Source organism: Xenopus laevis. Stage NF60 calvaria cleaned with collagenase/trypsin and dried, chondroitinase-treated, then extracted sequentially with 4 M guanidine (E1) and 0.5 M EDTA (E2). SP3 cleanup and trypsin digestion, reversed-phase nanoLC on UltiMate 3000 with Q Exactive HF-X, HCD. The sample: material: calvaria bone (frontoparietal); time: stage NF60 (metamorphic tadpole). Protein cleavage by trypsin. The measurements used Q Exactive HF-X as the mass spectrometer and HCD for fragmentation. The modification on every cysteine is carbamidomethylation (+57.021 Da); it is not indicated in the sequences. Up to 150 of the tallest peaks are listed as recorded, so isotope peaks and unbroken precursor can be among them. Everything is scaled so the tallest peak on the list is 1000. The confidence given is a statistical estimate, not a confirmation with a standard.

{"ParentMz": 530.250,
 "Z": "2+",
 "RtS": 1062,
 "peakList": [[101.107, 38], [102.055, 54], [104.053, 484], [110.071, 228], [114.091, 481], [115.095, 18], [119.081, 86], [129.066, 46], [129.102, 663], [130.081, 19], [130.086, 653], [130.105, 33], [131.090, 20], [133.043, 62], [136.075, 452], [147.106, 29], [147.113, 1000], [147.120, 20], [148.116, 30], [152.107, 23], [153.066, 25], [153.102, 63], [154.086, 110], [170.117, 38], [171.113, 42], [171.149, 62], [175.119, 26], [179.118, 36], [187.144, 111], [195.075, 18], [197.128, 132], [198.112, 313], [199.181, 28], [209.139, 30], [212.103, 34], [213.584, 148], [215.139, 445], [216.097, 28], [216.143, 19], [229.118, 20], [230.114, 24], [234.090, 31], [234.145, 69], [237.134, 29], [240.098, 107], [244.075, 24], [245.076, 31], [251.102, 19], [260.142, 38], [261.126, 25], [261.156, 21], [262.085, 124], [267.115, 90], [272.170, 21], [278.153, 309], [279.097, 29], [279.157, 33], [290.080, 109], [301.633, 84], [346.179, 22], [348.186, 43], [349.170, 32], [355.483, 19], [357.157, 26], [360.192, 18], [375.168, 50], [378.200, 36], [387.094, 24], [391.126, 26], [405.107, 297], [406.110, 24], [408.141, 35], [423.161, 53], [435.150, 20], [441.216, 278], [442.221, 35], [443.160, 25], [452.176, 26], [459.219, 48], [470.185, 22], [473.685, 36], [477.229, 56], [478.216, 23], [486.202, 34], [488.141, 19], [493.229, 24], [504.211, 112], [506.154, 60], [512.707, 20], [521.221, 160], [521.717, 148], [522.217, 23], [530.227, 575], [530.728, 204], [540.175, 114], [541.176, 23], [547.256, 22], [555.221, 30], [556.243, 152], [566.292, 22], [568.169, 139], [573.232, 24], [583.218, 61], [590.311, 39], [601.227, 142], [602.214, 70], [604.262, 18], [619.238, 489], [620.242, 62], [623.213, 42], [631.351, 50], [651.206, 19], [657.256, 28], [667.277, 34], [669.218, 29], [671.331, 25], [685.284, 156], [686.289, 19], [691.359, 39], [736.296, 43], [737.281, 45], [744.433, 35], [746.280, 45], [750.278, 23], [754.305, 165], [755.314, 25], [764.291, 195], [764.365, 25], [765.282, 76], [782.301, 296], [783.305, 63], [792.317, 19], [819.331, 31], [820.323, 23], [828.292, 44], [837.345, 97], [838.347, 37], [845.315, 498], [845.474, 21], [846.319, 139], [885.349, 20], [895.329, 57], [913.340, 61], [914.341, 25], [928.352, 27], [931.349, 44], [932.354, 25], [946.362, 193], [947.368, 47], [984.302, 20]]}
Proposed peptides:
1. [-17.0265]-QQETIENSK (0.99)
Modifications: cyclisation to pyroglutamate on the N-terminus | Molecular formula: C43H70N12O19 | Calculated monoisotopic mass: 1058.4880 Da | Backbone bonds with an ion: 7 of 8 | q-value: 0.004 | Precursor neutral mass: 1058.485 Da
Annotated peaks: imm K 101.107; imm E 102.055; y1-H2O 129.102; y1-NH3 130.086; y1-H2O 13C 130.105; y1-NH3 13C 131.090; y1 147.113; y1 13C 148.116; a2 212.103; y4-H2O^2+ 230.114; y2 234.145; b2 240.098; y6^2+ 346.179; y3 348.186; b4-H2O 452.176; y4-H2O 459.219; b4 470.185; y4 477.229; y5 590.311; y6 691.359